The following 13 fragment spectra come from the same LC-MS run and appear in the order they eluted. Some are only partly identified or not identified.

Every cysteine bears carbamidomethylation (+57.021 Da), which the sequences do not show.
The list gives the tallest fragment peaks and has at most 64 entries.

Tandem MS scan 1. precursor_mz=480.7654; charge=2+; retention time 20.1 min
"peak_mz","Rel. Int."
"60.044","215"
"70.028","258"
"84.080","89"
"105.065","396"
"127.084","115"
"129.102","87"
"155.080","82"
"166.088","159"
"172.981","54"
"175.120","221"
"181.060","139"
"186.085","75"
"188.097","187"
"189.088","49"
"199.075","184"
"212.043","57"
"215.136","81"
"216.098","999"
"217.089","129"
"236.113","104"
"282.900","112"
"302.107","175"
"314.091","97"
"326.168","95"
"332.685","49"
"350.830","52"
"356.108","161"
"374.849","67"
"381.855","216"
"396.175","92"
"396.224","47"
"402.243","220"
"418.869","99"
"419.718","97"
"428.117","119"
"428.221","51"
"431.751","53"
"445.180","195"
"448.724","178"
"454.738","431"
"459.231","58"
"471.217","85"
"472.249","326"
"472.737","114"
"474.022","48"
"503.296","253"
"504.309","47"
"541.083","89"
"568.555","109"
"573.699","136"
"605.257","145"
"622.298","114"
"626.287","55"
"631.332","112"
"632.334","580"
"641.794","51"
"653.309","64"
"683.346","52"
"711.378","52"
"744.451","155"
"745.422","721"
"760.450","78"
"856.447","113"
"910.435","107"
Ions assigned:
175.120  y1
402.243  y3
503.296  y4
632.334  y5
745.422  y6
216.098  b2
856.447  y7-NH3
199.075  b2-NH3
60.044  a1
472.249  p-NH3^2
Rank 1: SQLETQVR, fairly confident
Modified residues: none
Chemical formula: C39H69N13O15
Neutral mass: 959.516 Da
Residues the ladder does not order: S1-Q2, Q6-V7

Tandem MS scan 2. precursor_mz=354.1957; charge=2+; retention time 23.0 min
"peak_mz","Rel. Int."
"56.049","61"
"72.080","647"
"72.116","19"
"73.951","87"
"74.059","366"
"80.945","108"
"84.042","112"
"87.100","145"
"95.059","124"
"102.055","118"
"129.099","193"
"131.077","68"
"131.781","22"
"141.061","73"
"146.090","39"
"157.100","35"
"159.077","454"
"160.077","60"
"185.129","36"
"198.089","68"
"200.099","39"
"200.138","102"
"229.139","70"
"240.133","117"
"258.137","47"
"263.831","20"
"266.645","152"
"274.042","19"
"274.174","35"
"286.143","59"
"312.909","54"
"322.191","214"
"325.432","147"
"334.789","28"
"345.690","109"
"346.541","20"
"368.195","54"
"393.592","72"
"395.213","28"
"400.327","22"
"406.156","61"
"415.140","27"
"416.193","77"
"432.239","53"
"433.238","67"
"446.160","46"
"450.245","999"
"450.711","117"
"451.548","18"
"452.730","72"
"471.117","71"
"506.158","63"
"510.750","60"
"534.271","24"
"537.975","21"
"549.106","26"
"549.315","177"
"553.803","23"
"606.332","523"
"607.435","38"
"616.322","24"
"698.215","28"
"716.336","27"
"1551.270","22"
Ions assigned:
322.191  y2
549.315  y5
606.332  y6
159.077  b2
266.645  y5-NH3^2
198.089  b3-H2O
368.195  b5-H2O
74.059  a1
Rank 1: TGGGLFR, fairly confident
Modified residues: none
Chemical formula: C31H50N10O9
Neutral mass: 706.377 Da
Residues the ladder does not order: G3-L5, F6-R7

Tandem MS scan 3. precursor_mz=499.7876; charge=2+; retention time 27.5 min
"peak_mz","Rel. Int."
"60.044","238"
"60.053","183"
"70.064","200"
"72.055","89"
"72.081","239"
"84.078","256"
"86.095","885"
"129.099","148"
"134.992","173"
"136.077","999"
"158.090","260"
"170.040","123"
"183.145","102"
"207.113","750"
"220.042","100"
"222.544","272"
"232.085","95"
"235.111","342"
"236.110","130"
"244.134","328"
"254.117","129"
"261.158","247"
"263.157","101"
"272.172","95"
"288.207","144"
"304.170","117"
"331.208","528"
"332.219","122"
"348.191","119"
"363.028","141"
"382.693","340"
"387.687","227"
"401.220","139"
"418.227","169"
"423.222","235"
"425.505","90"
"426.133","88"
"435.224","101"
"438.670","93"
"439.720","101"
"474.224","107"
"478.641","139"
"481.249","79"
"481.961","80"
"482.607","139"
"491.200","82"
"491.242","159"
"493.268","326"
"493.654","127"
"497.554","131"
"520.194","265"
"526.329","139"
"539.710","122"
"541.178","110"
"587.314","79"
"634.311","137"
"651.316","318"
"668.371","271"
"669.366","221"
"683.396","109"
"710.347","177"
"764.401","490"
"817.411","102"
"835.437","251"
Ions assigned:
331.208  y3
668.371  b6
158.090  y1-NH3
60.044  a1
70.064  Imm-P
72.081  Imm-V
86.095  Imm-L/I
Rank 1: SRVPIDGVR, tentative
Neutral mass: 997.561 Da

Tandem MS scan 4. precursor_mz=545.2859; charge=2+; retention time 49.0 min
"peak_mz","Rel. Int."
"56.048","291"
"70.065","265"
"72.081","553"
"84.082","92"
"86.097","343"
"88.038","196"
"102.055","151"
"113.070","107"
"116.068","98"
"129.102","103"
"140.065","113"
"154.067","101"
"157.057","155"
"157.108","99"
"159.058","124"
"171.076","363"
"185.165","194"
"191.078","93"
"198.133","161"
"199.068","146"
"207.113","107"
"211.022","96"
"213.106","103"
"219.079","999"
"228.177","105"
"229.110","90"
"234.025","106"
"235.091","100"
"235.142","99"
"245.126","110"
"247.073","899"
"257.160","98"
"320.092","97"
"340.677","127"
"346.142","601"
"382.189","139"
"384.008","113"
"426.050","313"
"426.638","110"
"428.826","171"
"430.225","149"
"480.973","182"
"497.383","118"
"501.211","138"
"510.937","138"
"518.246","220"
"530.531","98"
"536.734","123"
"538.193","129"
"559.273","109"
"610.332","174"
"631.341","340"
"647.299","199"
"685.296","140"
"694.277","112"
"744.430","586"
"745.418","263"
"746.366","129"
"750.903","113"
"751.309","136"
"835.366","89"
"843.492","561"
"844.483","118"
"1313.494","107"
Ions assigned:
631.341  y5
744.430  y6
843.492  y7
247.073  b2
346.142  b3
129.102  y1-H2O
88.038  a1
219.079  a2
72.081  Imm-V
86.097  Imm-L/I
102.055  Imm-E
Rank 1: DMVIEQLNK, fairly confident
Modified residues: none
Chemical formula: C46H80N12O16S
Taxon: Haloferax mediterranei
Neutral mass: 1088.557 Da
Residues the ladder does not order: D1-M2, E5-K9

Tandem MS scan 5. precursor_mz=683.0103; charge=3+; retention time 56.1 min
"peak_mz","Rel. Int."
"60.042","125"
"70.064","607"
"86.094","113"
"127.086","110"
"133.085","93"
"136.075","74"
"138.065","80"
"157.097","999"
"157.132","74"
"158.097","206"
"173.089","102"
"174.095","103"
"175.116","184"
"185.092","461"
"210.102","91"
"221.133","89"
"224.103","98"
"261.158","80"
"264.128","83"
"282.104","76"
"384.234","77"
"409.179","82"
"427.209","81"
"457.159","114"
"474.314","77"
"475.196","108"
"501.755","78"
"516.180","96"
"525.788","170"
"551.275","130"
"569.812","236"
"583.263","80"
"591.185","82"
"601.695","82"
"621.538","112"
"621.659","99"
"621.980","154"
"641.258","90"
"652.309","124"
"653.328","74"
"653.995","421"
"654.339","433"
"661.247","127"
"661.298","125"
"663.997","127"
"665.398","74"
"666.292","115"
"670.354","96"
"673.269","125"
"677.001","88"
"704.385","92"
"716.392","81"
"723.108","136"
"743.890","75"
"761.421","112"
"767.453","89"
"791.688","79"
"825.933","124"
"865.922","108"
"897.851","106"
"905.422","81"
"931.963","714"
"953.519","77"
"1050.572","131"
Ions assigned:
175.116  y1
767.453  y7
384.234  y7^2
953.519  y9
1050.572  y10
525.788  y10^2
825.933  y16^2
931.963  y18^2
653.995  y19^3
185.092  b2
157.097  a2
677.001  p-H2O^3
457.159  int. PDED
70.064  Imm-P
86.094  Imm-L/I
Rank 1: SPPDEDGVISPADGHVSVIR, fairly confident
Modified residues: none
Chemical formula: C87H139N25O32
Taxon: Haloferax mediterranei
Neutral mass: 2046.009 Da
Residues the ladder does not order: P3-D4, E5-S10, A12-D13, G14-I19

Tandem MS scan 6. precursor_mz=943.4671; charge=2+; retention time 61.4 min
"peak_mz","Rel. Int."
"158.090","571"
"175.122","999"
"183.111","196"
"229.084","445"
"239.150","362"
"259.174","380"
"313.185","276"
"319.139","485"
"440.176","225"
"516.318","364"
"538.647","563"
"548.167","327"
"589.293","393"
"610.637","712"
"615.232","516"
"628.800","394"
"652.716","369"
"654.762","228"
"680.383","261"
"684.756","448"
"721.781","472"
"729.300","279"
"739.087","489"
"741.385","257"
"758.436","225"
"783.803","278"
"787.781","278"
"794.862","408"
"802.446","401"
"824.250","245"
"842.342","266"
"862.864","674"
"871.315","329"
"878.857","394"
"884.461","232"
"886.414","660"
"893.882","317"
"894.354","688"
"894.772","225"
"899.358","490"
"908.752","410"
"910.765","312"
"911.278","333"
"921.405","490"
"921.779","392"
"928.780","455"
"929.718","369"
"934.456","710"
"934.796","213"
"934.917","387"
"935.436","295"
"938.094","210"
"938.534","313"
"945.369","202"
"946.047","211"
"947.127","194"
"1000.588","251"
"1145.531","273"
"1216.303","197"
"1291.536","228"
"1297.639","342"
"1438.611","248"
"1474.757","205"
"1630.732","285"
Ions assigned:
175.122  y1
589.293  y5
1145.531  y10
1630.732  y14
741.385  b6
1297.639  b11
158.090  y1-NH3
884.461  y8-H2O
628.800  y11-H2O^2
239.150  b2-NH3
934.456  p-H2O^2
Rank 1: VREQVENELAELEGDR, fairly confident
Modified residues: none
Chemical formula: C77H128N24O31
Taxon: Haloferax mediterranei
Neutral mass: 1884.920 Da
Residues the ladder does not order: V1-R2, E3-E6, N7-E11, L12-D15

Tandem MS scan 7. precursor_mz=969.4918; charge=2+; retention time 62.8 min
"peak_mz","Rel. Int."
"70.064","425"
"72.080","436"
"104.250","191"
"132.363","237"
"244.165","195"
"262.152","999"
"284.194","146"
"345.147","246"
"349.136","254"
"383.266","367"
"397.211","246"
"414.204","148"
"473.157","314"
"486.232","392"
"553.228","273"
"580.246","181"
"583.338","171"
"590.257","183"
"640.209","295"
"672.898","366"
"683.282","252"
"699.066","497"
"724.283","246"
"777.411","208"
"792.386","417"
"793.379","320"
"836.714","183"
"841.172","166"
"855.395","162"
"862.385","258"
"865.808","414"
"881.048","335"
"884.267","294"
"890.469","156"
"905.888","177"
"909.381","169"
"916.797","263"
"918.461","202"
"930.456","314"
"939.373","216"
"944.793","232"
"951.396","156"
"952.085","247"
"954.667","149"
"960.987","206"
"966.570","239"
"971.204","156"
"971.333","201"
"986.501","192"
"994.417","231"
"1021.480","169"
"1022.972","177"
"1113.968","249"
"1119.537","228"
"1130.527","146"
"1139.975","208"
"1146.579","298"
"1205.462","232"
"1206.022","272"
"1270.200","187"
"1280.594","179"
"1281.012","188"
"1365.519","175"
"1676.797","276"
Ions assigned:
262.152  y2
792.386  y7
486.232  b4
918.461  b8
1146.579  b10
1676.797  b15
890.469  a8
72.080  Imm-V
Rank 1: VRDDGLYVLDVSQTDSR, fairly confident
Modified residues: none
Chemical formula: C81H132N24O31
Taxon: Haloferax mediterranei
Neutral mass: 1936.969 Da
Residues the ladder does not order: V1-D4, G5-V8, L9-D10, V11-D15, S16-R17

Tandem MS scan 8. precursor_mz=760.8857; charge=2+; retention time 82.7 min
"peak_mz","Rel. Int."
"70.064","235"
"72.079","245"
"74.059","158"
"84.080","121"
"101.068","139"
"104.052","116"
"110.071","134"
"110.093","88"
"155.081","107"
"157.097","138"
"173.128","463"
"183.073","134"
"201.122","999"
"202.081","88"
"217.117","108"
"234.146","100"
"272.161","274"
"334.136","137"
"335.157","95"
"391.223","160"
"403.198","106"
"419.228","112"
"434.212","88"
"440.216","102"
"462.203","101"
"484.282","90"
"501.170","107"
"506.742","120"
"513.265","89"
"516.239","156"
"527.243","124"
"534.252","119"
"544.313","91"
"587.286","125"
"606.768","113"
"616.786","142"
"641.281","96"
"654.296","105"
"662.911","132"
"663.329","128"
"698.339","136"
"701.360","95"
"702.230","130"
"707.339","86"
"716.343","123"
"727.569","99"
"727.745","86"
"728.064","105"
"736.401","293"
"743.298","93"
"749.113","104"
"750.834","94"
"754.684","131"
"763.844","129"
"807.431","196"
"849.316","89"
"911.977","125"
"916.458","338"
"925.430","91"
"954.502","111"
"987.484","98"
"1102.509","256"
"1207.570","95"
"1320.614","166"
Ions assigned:
916.458  y7
987.484  y8
1102.509  y9
1320.614  y11
201.122  b2
272.161  b3
419.228  b4
534.252  b5
616.786  y10-NH3^2
516.239  b5-H2O
587.286  b6-H2O
74.059  a1
173.128  a2
334.136  int. AFD
70.064  Imm-P
72.079  Imm-V
Rank 1: TVAFDAPDWLETR, fairly confident
Modified residues: none
Chemical formula: C69H101N17O22
Taxon: Haloferax mediterranei
Neutral mass: 1519.757 Da
Residues the ladder does not order: T1-V2, P7-R13

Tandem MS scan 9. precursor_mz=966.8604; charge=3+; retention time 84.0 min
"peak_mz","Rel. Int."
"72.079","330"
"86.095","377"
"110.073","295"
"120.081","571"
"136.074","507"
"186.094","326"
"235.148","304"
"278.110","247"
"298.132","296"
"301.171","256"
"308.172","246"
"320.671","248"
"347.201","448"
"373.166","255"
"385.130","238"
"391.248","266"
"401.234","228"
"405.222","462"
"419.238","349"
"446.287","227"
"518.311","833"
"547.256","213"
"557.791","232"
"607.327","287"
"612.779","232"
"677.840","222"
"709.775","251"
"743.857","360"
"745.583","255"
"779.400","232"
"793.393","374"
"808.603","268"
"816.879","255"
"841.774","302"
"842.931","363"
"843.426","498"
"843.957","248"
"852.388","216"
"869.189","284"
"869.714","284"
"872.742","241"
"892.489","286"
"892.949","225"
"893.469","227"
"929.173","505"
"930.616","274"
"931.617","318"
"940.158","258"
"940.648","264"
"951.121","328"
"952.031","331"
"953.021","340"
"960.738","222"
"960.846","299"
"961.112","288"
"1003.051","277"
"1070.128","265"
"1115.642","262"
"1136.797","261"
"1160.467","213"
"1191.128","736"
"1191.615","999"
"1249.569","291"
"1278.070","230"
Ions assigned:
1115.642  y10
1191.128  y23^2
419.238  b4
518.311  b5
557.791  b11^2
607.327  b12^2
842.931  b17^2
401.234  b4-H2O
960.846  p-H2O^3
308.172  int. AHV
405.222  int. PAHV
72.079  Imm-V
86.095  Imm-L/I
110.073  Imm-H
843.426  b17^2 M+1
Rank 1: IPAHVPGVLDDVAVGDEVTIAETRPLSK, tentative
Neutral mass: 2897.559 Da

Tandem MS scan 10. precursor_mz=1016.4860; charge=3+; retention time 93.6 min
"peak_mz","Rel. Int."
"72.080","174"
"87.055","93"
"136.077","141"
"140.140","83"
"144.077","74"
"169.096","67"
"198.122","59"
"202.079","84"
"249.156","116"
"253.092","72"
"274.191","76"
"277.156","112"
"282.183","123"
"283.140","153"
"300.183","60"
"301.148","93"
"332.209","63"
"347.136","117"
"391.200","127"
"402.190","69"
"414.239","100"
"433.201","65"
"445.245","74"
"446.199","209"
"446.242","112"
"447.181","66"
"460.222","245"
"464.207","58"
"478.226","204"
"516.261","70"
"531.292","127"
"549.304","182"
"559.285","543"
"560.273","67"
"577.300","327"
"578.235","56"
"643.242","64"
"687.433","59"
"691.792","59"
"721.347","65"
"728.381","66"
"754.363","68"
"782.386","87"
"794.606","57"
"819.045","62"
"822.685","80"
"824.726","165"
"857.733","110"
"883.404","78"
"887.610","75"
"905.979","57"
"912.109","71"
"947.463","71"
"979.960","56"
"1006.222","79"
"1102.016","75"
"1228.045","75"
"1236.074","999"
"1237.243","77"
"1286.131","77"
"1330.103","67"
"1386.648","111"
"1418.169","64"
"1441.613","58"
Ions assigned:
274.191  y2
947.463  y8
721.347  y12^2
979.960  y17^2
1236.074  y22^2
277.156  b2
391.200  b3
478.226  b4
577.300  b5
460.222  b4-H2O
559.285  b5-H2O
560.273  b5-NH3
1228.045  b22-H2O^2
249.156  a2
549.304  a5
169.096  int. PA
253.092  int. DH
72.080  Imm-V
87.055  Imm-N
136.077  Imm-Y
Rank 1: LYNSVPATNEGAIEFLEDHGWETEAVR, fairly confident
Modified residues: none
Chemical formula: C135H199N35O46
Taxon: Haloferax mediterranei
Neutral mass: 3046.436 Da
Residues the ladder does not order: L1-Y2, P6-E10, G11-F15, L16-H19, G20-A25, V26-R27

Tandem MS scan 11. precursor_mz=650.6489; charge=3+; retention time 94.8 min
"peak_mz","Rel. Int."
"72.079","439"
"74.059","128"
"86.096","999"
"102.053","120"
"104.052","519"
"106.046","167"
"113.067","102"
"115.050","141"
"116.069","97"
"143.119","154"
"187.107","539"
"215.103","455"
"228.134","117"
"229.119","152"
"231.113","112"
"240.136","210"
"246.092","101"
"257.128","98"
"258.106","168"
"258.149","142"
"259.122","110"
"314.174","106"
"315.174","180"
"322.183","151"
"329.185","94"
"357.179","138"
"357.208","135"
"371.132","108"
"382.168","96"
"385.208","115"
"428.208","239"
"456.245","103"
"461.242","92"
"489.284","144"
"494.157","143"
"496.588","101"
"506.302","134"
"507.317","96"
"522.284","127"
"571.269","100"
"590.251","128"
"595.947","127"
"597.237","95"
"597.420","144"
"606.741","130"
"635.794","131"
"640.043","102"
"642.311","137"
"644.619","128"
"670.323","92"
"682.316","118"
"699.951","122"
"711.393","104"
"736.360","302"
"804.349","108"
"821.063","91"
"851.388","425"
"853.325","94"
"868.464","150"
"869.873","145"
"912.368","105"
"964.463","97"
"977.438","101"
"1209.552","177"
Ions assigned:
322.183  y2
506.302  y4
736.360  y6
851.388  y7
964.463  y8
1209.552  y10
215.103  b2
314.174  b3
385.208  b4
456.245  b5
571.269  b6
642.311  b7
489.284  y4-NH3
187.107  a2
228.134  int. NI
229.119  int. ID
246.092  int. MN
258.106  int. AAD
72.079  Imm-V
86.096  Imm-L/I
104.052  Imm-M
Rank 1: DVVAADAVMNIDDDALFR, confident
Modified residues: none
Chemical formula: C83H132N22O30S
Taxon: Haloferax mediterranei
Neutral mass: 1948.925 Da
Residues the ladder does not order: D1-V2, M9-N10, A15-L16, F17-R18

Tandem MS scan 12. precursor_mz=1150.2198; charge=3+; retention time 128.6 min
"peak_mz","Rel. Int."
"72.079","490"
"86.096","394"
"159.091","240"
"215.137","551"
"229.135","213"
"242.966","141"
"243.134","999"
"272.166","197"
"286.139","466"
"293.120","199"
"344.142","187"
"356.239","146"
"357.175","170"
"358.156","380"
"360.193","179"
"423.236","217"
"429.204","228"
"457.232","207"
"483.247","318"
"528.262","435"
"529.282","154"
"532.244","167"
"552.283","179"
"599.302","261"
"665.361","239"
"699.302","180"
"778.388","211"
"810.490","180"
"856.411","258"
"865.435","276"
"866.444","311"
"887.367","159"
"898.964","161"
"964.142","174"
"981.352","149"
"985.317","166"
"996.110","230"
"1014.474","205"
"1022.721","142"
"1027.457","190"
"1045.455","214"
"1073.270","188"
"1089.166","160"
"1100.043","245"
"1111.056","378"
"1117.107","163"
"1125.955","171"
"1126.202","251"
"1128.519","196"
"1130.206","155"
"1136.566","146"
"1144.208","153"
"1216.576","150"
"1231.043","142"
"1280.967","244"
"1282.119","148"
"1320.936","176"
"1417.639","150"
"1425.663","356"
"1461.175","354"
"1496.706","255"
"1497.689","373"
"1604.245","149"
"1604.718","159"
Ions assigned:
423.236  y3
552.283  y4
665.361  y5
865.435  y7
1282.119  y22^2
1425.663  y25^2
1461.175  y26^2
1496.706  y27^2
243.134  b2
358.156  b3
457.232  b4
528.262  b5
599.302  b6
1014.474  b19^2
1216.576  y21-H2O^2
215.137  a2
1144.208  p-H2O^3
286.139  int. DVA
344.142  int. EDV
357.175  int. LNE
72.079  Imm-V
86.096  Imm-L/I
Rank 1: IEDVAAGDDIDDLRADIDDLNETVAELETFR, fairly confident
Modified residues: none
Chemical formula: C145H230N38O59
Taxon: Haloferax mediterranei
Neutral mass: 3447.638 Da
Residues the ladder does not order: I1-E2, G7-D9, I10-D19, L20-V24, A25-E26, T29-R31

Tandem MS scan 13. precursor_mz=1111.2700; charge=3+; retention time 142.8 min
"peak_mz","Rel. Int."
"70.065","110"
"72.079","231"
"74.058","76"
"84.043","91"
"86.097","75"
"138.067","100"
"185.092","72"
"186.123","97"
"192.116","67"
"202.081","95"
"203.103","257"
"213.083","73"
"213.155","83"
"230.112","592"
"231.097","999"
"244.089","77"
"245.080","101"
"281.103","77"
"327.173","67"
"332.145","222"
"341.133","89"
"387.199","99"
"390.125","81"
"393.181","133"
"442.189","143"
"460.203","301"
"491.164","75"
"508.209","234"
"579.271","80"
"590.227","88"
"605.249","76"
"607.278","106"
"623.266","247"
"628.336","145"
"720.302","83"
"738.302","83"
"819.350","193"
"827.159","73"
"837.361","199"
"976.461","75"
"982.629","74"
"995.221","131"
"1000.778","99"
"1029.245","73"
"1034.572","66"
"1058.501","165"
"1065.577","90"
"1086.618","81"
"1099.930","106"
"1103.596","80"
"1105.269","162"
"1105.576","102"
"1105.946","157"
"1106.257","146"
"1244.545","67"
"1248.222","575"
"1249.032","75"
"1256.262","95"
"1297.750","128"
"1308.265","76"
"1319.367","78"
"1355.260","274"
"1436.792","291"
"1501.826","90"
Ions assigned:
387.199  y3
628.336  y5
1086.618  y18^2
1248.222  y21^2
1297.750  y22^2
1355.260  y23^2
1436.792  y24^2
1034.572  y26^3
231.097  b2
332.145  b3
460.203  b4
623.266  b5
738.302  b6
837.361  b7
213.083  b2-H2O
442.189  b4-H2O
605.249  b5-H2O
819.350  b7-H2O
203.103  a2
1105.269  p-H2O^3
1105.576  p-NH3^3
230.112  int. TQ
70.065  Imm-P
72.079  Imm-V
84.043  Imm-E-H2O
86.097  Imm-L/I
Rank 1: TETQYDVPILIVYALINRPYILDLQPDR, fairly confident
Modified residues: none
Chemical formula: C154H243N37O45
Taxon: Haloferax mediterranei
Neutral mass: 3330.788 Da
Residues the ladder does not order: T1-E2, P8-L10, I11-D23, L24-Q25, P26-R28

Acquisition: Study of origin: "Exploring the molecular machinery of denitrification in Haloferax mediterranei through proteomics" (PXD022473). Organism(s): Haloferax mediterranei ATCC 33500. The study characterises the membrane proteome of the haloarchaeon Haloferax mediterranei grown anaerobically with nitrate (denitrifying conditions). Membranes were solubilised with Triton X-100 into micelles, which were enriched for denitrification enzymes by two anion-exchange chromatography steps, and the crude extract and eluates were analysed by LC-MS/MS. Conditions of this sample: strain: R-4 (ATCC 33500); material: membrane fraction (detergent micelles); genotype: wild type; treatment: anaerobic with 50 mM nitrate (denitrifying); time: 6 days anaerobic incubation; medium: 20% salt water with 0.5% yeast extract; extract: Triton X-100 solubilised membrane proteins; method: reversed-phase peptide LC, positive ESI QTOF, Auto MS/MS. Protease used: trypsin. The peptide ions were fragmented by CID.